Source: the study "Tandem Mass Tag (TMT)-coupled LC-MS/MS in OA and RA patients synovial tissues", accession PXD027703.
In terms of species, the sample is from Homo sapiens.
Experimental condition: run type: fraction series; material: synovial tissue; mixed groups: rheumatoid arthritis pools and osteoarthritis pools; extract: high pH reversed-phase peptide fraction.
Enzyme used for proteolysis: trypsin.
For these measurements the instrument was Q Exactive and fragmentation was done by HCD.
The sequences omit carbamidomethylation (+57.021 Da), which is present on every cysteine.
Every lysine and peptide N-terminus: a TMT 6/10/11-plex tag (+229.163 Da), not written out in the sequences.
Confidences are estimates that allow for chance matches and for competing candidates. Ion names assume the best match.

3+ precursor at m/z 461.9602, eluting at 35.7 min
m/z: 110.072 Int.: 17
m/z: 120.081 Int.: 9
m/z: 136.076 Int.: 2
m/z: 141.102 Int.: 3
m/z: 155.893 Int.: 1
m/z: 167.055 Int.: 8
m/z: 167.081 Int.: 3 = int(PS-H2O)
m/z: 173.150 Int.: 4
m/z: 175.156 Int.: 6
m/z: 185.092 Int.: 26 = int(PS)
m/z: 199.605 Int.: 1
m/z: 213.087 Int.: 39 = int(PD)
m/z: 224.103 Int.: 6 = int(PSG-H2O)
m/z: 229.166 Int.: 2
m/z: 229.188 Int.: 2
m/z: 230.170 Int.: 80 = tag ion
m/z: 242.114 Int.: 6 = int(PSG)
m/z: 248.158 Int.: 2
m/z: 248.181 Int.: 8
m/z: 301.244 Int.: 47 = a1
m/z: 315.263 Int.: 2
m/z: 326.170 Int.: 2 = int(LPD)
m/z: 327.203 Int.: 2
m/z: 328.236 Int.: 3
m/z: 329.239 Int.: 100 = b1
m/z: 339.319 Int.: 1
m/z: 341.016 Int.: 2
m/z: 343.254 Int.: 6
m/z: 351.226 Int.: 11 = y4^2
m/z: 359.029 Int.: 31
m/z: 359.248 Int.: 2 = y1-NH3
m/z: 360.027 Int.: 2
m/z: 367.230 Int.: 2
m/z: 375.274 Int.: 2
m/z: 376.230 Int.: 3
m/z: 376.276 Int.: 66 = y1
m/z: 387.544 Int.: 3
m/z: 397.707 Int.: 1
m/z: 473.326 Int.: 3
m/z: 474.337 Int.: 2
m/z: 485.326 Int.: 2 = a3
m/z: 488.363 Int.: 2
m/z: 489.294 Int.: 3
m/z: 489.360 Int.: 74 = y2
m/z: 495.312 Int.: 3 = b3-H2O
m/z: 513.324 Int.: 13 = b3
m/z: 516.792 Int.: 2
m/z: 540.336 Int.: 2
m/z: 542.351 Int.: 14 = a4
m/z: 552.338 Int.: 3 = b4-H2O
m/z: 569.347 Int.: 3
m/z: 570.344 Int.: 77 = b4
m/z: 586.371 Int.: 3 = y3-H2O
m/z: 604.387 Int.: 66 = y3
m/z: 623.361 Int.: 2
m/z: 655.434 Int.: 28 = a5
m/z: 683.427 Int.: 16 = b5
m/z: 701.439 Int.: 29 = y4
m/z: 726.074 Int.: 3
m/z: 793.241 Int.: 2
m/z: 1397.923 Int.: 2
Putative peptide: VPSGLPDLK
Chance of being right: 0.99
Chemical formula: C58[13C]8H112N12[15N]2O17
Calculated mass: 1382.8539 Da
Bond coverage: 7 of 8
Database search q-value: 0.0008
Source protein: Biglycan (BGN, P21810)
Location: 292-300
Species: Homo sapiens